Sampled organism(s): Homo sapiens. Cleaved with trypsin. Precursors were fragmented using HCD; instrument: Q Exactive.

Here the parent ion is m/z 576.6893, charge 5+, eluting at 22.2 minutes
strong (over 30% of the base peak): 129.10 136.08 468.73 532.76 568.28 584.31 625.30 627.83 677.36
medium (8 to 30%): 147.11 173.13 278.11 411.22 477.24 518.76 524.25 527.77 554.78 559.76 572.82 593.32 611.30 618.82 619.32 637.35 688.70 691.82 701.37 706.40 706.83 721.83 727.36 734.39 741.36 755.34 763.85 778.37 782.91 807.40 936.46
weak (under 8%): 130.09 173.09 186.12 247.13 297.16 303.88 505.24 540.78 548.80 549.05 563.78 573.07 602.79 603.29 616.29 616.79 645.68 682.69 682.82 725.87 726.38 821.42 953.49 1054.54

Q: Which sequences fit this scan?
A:
#1 IRDAHLDDQANYNVSLTNHRGENVK: high, 99%

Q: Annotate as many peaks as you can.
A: y1-H2O 129.10, y1-NH3 130.09, immonium Y 136.08, y1 147.11, int. NY 278.11, b5++ 297.16, b7++ 411.22, b8++ 468.73, y8++ 477.24, y9-H2O++ 518.76, b9-NH3++ 524.25, y9++ 527.77, b9++ 532.76, b10-NH3++ 559.76, b10++ 568.28, y10++ 584.31, b5 593.32, b11-H2O++ 616.29, b11-NH3++ 616.79, y11-H2O++ 618.82, y11-NH3++ 619.32, b11++ 625.30, y11++ 627.83, y12++ 677.36, b6 706.40, b12++ 706.83, y13-NH3++ 725.87, y13-NH3++ isotope 726.38, y13++ 734.39, b13-NH3++ 755.34, b13++ 763.85, y14-NH3++ 807.40, b7 821.42, b8 936.46, y8 953.49, y9 1054.54

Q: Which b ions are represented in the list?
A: b5, b6, b7, b8, b9, b10, b11, b12 and b13.

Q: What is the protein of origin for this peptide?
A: Titin (TTN, Q8WZ42), residues 13625 to 13649.